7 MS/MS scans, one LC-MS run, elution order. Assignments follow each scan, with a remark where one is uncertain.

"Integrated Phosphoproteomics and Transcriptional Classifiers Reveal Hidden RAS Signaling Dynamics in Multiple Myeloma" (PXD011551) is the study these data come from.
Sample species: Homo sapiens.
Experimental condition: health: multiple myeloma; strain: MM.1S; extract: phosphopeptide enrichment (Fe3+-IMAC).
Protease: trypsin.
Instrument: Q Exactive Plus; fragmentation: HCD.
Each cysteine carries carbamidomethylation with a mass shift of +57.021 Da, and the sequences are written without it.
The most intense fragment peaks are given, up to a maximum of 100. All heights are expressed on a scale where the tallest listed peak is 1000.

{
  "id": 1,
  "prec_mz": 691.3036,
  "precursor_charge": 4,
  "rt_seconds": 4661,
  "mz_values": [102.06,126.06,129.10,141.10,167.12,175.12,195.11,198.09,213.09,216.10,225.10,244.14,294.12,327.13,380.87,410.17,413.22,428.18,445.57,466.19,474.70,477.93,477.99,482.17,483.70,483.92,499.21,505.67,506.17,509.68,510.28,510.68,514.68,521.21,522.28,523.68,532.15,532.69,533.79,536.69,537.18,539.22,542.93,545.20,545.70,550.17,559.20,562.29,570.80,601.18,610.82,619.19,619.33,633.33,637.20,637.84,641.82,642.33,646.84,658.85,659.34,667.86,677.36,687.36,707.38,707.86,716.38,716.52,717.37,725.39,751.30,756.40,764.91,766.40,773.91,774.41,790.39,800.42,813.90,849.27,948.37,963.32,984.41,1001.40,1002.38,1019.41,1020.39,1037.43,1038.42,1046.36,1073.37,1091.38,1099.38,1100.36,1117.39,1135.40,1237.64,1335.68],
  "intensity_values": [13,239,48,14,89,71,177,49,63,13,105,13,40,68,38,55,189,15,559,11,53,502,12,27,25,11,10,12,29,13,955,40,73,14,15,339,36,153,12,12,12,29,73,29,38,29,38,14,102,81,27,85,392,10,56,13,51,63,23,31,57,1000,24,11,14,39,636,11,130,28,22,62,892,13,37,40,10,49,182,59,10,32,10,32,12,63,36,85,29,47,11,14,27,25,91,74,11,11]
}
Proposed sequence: SHS(ph)GTSPDNTAPPPPPPRPQPSHS(ph)R selected as M+1 - 55%; S(ph)HSGTSPDNTAPPPPPPRPQPSHS(ph)R selected as M+1 - 20%; SHS(ph)GTSPDNTAPPPPPPRPQPS(ph)HSR selected as M+1 - 15%
Localization is not certain.
Marked peaks (best match):
int PP-CO	167.12
y1	175.12
int PP	195.11
int NT-H2O	198.09
int PD	213.09
int NT	216.10
b2	225.10
y2-H3PO4	244.14
b3-H3PO4	294.12
int PDN	327.13
int PDNT	428.18
b9++	482.17
b10-H3PO4++	483.70
int PDNTA	499.21
y9-H3PO4++	522.28
b10-H2O++	523.68
b5-H2O	532.15
b10++	532.69
b6-H3PO4	539.22
y14+++	542.93
b5	550.17
b11-H2O++	559.20
y10-H3PO4++	570.80
b6-H2O	619.19
y11-H3PO4++	619.33
b6	637.20
y12-H3PO4++	667.86
y13-H3PO4++	716.38
b8-H3PO4	751.30
y14-H3PO4++	764.91
y7-H3PO4	790.39
y15-H3PO4++	800.42
y14++	813.90
b8	849.27
b9	963.32
b11-H3PO4	1037.43
b10-H2O	1046.36
b11-H2O	1117.39
b11	1135.40
y11-H3PO4	1237.64

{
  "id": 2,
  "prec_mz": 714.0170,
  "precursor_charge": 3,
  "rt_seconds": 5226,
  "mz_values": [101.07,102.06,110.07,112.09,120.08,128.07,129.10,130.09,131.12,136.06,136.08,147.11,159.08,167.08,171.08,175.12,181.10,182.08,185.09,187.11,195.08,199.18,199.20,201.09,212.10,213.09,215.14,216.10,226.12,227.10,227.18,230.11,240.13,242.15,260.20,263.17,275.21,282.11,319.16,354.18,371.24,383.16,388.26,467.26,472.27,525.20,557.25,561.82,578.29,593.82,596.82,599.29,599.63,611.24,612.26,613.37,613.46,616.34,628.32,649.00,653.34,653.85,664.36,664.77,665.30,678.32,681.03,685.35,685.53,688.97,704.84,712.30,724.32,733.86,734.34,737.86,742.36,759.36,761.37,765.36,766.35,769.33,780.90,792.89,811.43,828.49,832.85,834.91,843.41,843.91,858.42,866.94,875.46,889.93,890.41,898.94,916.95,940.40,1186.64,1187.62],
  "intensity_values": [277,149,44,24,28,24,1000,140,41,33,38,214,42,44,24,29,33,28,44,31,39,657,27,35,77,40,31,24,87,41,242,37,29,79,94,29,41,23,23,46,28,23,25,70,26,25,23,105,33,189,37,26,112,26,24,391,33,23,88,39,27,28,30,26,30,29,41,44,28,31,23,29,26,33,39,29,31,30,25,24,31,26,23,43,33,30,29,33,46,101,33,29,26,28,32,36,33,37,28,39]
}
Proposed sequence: LLQTTNNS(ph)PM(ox)NSKPQQIK selected as M+2 - 98%
Marked peaks:
imm Q	101.07
y1-H2O	129.10
y1-NH3	130.09
y1	147.11
a2	199.18
b2	227.18
y2	260.20
int PQQ	354.18
y6++	371.24
y3	388.26
int PQQI	467.26
y10-CH4SO++	561.82
y10++	593.82
y5	613.37
y11-H3PO4++	628.32
y12-H3PO4++	685.35
y12++	734.34
y13-H3PO4++	742.36
y14-H3PO4++	792.89
y7	828.49
y15-H3PO4++	843.41
y15-H3PO4++ iso1	843.91
y10	1186.64

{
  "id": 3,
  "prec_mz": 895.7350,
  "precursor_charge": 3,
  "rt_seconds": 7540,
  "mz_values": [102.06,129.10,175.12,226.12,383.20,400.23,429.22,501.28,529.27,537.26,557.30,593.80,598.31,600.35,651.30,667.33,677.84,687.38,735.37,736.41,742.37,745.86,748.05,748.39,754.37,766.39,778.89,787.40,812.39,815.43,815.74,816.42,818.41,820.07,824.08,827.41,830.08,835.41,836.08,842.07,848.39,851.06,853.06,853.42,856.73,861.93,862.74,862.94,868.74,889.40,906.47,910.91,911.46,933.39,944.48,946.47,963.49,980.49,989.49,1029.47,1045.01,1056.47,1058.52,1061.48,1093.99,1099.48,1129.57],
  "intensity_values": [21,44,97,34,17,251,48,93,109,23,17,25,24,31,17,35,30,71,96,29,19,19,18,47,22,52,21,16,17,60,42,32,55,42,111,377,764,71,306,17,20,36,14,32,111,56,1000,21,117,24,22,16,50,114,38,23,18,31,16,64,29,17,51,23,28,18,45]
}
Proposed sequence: AGGGGAARS(ph)VS(ph)PSPSVLSEGRDEPQR selected as M+1 - 90%
Marked peaks:
imm E	102.06
y1	175.12
int PQ	226.12
y3-NH3	383.20
y3	400.23
y7++	429.22
y4	529.27
y9++	537.26
y10++	593.80
b8	598.31
b9-H3PO4	667.33
y12-H2O++	677.84
y13++	735.37
b10-H3PO4	766.39
y14++	778.89
y15-H2O++	818.41
y15++	827.41
y16-H3PO4++	861.93
p-H3PO4+++	862.74
p-H2O+++	889.40
y16++	910.91
y17-H3PO4++	911.46
b11-H3PO4	933.39
b22-H3PO4++	1029.47
y9-NH3	1056.47
b23-H3PO4++	1093.99

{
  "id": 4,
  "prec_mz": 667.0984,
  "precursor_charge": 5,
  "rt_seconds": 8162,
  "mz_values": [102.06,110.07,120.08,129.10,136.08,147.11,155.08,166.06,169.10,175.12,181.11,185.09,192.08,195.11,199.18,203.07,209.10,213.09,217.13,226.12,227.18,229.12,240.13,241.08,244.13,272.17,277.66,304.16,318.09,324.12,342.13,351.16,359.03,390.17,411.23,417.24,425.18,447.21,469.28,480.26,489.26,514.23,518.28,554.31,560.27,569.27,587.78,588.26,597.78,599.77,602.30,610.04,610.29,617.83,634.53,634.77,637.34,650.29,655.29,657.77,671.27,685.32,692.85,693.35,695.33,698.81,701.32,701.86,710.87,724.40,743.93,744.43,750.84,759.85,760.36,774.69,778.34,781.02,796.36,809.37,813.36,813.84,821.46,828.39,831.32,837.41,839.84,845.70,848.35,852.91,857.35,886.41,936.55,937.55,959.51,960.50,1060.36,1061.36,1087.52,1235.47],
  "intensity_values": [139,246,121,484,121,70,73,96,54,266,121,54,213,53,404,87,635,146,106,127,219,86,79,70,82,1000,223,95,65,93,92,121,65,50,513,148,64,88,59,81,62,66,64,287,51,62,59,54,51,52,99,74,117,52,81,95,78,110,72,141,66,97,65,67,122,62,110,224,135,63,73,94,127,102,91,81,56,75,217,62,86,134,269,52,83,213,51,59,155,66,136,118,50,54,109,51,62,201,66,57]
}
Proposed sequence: AHSEKDQPPFGDSDDSVEADKSS(ph)PGIHLER selected as M+1 - 75%; AHSEKDQPPFGDSDDSVEADKS(ph)SPGIHLER selected as M+1 - 25%
Localization is not certain.
Marked peaks (best match):
imm E	102.06
imm H	110.07
imm F	120.08
int PG	155.08
y1	175.12
a2	181.11
int PP	195.11
int DS	203.07
b2	209.10
int QP	226.12
int VE	229.12
int KD	244.13
y4++	277.66
y2	304.16
int DSD	318.09
b7-NH3++	390.17
y7++	411.23
y3	417.24
b4	425.18
b8++	447.21
y9-H3PO4++	489.26
int PPFGD	514.23
y4	554.31
b10-H2O++	560.27
b10++	569.27
b11++	597.78
y10++	602.30
b6-H2O	650.29
b12++	655.29
y12++	695.33
b13++	698.81
y13-H3PO4++	710.87
y6	724.40
y13-H2O++	750.84
y13++	759.85
b7-H2O	778.34
b7	796.36
y14++	809.37
y22+++	813.36
b15++	813.84
y7	821.46
y23+++	845.70
b16-H2O++	848.35
y15++	852.91
b16++	857.35

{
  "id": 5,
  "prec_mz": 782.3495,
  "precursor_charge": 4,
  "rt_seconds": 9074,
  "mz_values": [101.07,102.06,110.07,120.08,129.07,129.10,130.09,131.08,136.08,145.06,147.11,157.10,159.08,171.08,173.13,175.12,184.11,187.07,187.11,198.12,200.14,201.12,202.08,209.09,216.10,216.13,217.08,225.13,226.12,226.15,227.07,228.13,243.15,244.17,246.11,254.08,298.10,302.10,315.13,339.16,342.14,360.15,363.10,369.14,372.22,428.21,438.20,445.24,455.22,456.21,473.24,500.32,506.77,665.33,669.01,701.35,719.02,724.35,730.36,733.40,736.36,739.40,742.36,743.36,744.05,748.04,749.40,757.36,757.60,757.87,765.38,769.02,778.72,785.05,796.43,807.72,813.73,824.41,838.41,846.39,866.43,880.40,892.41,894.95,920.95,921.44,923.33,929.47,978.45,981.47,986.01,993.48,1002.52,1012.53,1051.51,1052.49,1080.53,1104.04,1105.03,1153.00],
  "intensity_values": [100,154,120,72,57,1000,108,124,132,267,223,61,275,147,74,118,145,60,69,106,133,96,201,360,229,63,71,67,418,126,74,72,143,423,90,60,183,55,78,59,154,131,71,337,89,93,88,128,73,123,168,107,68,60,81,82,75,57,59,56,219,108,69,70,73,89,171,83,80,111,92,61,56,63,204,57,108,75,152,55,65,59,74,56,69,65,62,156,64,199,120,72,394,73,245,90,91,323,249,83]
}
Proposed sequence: TGSNISGAS(ph)SDIS(ph)LDEQYKHQLEETKK selected as M+1 - 45%; TGSNISGASS(ph)DIS(ph)LDEQYKHQLEETKK selected as M+1 - 35%; TGSNIS(ph)GASSDIS(ph)LDEQYKHQLEETKK selected as M+1 - 5%
Localization is not certain.
Marked peaks (best match):
imm Q	101.07
imm E	102.06
imm H	110.07
y1-H2O	129.10
y1-NH3	130.09
a2	131.08
imm Y	136.08
y1	147.11
b2	159.08
b3	246.11
b4-H2O	342.14
b4	360.15
a5	445.24
b5-H2O	455.22
b5-NH3	456.21
b5	473.24
y8++	506.77
b9-H3PO4	757.36
p-H3PO4++++	757.60
y13++	838.41
y14++	894.95
y15-H3PO4++	929.47
y15++	978.45
y16-H3PO4++	986.01
y8	1012.53

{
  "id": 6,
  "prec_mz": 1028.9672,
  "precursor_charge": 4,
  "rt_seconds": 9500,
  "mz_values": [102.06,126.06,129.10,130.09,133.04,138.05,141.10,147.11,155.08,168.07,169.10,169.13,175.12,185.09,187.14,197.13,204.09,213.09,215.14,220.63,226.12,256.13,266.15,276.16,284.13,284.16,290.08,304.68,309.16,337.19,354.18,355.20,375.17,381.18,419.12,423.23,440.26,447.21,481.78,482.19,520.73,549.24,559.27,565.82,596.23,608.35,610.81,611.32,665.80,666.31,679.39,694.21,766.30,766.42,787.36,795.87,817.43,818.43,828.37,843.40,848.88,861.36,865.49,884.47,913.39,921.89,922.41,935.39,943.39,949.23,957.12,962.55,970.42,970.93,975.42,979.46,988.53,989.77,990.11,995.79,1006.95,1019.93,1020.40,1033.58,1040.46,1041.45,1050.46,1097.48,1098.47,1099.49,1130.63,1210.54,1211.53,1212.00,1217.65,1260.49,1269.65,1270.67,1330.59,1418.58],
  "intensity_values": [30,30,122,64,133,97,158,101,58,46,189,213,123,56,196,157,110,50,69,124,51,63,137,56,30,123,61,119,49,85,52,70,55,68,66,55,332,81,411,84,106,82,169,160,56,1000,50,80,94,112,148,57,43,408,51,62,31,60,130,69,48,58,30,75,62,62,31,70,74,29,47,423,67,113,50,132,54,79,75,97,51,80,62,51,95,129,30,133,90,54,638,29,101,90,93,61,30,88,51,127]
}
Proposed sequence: TLCEEEEEGQGRPQQAVAS(ph)PSNAEDTSPAPVSAPAPPAR selected as M+2 - 70%; TLCEEEEEGQGRPQQAVASPS(ph)NAEDTSPAPVSAPAPPAR selected as M+2 - 10%; TLCEEEEEGQGRPQQAVASPSNAEDTS(ph)PAPVSAPAPPAR selected as M+2 - 5%
Localization is not certain.
Marked peaks (best match):
imm E	102.06
imm C(cam)	133.04
int PA-CO	141.10
int PA	169.10
y1	175.12
int PS	185.09
a2	187.14
b2-H2O	197.13
b2	215.14
y4++	220.63
int PQ	226.12
int SPA	256.13
int PAP	266.15
int PVS	284.16
int CE	290.08
y6++	304.68
int APAP	337.19
int PQQ	354.18
int APVS	355.20
b3	375.17
int CEE	419.12
y4-NH3	423.23
y4	440.26
y10++	481.78
y12++	565.82
y6	608.35
y7	679.39
y8	766.42
y9	865.49
b16-NH3++	913.39
b16++	921.89
y10	962.55
b18++	1006.95
b8	1020.40
y11	1033.58
b19-H3PO4++	1041.45
y12	1130.63
y13	1217.65
b12	1418.58

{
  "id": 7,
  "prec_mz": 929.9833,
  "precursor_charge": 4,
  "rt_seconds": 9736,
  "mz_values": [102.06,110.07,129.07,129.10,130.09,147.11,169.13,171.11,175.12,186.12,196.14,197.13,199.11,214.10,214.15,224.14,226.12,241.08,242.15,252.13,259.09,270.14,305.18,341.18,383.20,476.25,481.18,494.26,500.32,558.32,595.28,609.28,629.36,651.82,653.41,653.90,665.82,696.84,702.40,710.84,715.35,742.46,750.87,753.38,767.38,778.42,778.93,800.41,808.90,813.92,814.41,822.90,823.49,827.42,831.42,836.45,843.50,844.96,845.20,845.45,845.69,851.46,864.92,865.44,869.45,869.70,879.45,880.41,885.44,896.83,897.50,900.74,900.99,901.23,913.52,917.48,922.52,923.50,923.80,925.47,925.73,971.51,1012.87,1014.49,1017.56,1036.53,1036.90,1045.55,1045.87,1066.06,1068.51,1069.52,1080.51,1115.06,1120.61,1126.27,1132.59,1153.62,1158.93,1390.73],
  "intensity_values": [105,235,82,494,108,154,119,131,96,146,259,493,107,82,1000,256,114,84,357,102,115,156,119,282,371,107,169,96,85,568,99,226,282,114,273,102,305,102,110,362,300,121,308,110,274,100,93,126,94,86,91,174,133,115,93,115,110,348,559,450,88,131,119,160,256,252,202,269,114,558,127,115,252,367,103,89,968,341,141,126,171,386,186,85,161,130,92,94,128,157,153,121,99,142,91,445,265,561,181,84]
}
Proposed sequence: QLPTAAPDKTEVTGDHIPTPQDLPQRKPS(ph)LVASK selected as M+1 - 45%; QLPTAAPDKTEVTGDHIPTPQDLPQRKPSLVAS(ph)K selected as M+1 - 15%
Localization is not certain.
Marked peaks (best match):
imm E	102.06
imm H	110.07
y1-H2O	129.10
y1-NH3	130.09
y1	147.11
a2	214.15
b2-H2O	224.14
b2	242.15
int PTA-H2O	252.13
int PTA	270.14
y3	305.18
int PDK	341.18
b5-NH3	494.26
y12-H3PO4++	653.41
y12++	702.40
b16-NH3++	822.90
b16++	831.42
y32++++	869.45
y32++++ iso1	869.70
b17-NH3++	879.45
y17-H3PO4++	922.52
p-NH3++++	925.47
p-NH3++++ iso1	925.73
y17++	971.51
y28+++	1045.55
y32+++	1158.93